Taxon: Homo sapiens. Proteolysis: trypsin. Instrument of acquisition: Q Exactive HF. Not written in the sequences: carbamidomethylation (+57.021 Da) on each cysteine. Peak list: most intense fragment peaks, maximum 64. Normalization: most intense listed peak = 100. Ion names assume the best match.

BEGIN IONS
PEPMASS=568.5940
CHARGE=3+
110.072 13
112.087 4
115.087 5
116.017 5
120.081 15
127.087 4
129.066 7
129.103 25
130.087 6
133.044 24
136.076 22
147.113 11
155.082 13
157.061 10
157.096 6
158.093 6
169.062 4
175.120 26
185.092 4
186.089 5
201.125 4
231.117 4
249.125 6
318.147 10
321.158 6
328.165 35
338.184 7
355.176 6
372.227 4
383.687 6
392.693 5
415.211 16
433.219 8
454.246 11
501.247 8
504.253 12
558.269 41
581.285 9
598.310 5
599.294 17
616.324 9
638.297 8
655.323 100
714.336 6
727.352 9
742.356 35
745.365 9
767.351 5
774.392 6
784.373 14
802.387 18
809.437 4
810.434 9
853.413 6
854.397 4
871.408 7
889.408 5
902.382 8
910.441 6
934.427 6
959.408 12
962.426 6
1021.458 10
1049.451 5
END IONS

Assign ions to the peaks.
- y1, 175.120
- y2, 338.184
- y3, 501.247
- y4, 558.269
- y5, 655.323
- y5++, 328.165
- y6, 742.356
- y7, 902.382
- y8, 959.408
- y12++, 714.336
- b3, 433.219
- b6, 745.365
- b7, 802.387
- b8, 962.426
- b9, 1049.451
- y1-NH3, 158.093
- y2-NH3, 321.158
- y5-NH3, 638.297
- b3-H2O, 415.211
- b5-H2O, 599.294
- b6-H2O, 727.352
- b7-H2O, 784.373
- b7-H2O++, 392.693
- a2, 249.125
- a7, 774.392
- a8, 934.427
- a9, 1021.458
- PG-CO internal, 127.087
- PG internal, 155.082
- PS-CO internal, 157.096
- PS internal, 185.092
- QG internal, 186.089
- PGY internal, 318.147
- R-NH3 immonium, 112.087
- F immonium, 120.081
- C(cam) immonium, 133.044
- Y immonium, 136.076

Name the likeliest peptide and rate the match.
EFRPSQGCSPGYYR - 0.99

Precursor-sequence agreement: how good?
theoretical_mz=568.5913; error=+4.7 ppm.